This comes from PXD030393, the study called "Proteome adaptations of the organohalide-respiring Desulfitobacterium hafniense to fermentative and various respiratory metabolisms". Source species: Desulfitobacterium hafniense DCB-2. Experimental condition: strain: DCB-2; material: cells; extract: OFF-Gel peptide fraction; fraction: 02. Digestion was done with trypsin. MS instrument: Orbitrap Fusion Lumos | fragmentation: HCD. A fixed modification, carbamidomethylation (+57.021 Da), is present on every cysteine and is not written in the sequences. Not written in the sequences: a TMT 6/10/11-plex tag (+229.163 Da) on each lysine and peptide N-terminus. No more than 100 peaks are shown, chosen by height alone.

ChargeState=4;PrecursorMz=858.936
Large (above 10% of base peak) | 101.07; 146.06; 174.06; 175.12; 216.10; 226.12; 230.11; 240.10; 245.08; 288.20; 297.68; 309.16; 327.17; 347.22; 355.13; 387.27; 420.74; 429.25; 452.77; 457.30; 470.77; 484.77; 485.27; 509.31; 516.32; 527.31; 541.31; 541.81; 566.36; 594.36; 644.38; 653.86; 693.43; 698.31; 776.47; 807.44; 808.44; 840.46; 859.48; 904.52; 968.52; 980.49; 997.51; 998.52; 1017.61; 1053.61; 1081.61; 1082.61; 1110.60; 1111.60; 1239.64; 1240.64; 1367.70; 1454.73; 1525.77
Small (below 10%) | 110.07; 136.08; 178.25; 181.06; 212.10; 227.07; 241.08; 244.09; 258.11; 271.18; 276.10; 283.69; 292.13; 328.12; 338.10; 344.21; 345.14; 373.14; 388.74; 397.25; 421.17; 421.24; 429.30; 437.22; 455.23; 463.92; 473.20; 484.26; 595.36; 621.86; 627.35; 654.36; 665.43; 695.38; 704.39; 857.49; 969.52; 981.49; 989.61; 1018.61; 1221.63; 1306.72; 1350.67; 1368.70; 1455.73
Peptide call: NLHVM(ox)QLPQTQQDEASQELW(kyn)YQEVLR
Certainty: fairly high, 90%
Not ruled out: n/a
PTMs: oxidation on M5 and oxidation to kynurenine on W20
Calculated mass: 3431.6983 Da
Share of listed intensity explained: 86%
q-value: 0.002
Protein: 2-hydroxyglutaryl-CoA dehydratase D-component (Dhaf_3912, B8FSD9)
Protein positions: 122-147
Measured neutral mass: 3431.715 Da
Order not fixed by the main ion series: P8-Q9, Q11-E14
Peaks accounted for: [(101.07, "immonium Q"), (110.07, "immonium H"), (136.08, "immonium Y"), (175.12, "y1"), (212.10, "internal QT-H2O"), (216.10, "internal SQ"), (226.12, "internal PQ"), (227.07, "internal DE-H2O"), (230.11, "internal QT"), (240.10, "internal QE-H2O"), (244.09, "internal QD"), (245.08, "internal DE"), (258.11, "internal QE"), (271.18, "y2-NH3"), (276.10, "internal M(ox)Q"), (288.20, "y2"), (292.13, "internal YQ"), (297.68, "b3++"), (309.16, "internal PQT-H2O"), (327.17, "internal PQT"), (344.21, "b1"), (345.14, "internal SQE"), (347.22, "b4++"), (355.13, "internal QDE-H2O"), (373.14, "internal QDE"), (387.27, "y3"), (420.74, "b5++"), (421.17, "internal YQE"), (421.24, "b5++ iso1"), (429.30, "a2"), (455.23, "internal PQTQ"), (457.30, "b2"), (473.20, "internal TQQD"), (484.77, "b6++"), (485.27, "b6++ iso1"), (516.32, "y4"), (541.31, "b7++"), (541.81, "b7++ iso1"), (566.36, "a3"), (594.36, "b3"), (595.36, "b3 iso1"), (627.35, "y5-NH3"), (644.38, "y5"), (653.86, "b9++"), (654.36, "b9++ iso1"), (665.43, "a4"), (693.43, "b4"), (695.38, "b10-H2O++"), (698.31, "internal PQTQQD"), (704.39, "b10++"), (776.47, "b5-CH4SO"), (807.44, "y6"), (808.44, "y6 iso1"), (840.46, "b5"), (904.52, "b6-CH4SO"), (968.52, "b6"), (969.52, "b6 iso1"), (980.49, "y7-NH3"), (981.49, "y7-NH3 iso1"), (997.51, "y7"), (998.52, "y7 iso1"), (1017.61, "b7-CH4SO"), (1018.61, "b7-CH4SO iso1"), (1053.61, "a7"), (1081.61, "b7"), (1082.61, "b7 iso1"), (1110.60, "y8"), (1111.60, "y8 iso1"), (1221.63, "y9-H2O"), (1239.64, "y9"), (1240.64, "y9 iso1"), (1306.72, "b9"), (1350.67, "y10-NH3"), (1367.70, "y10"), (1368.70, "y10 iso1"), (1454.73, "y11"), (1455.73, "y11 iso1"), (1525.77, "y12")]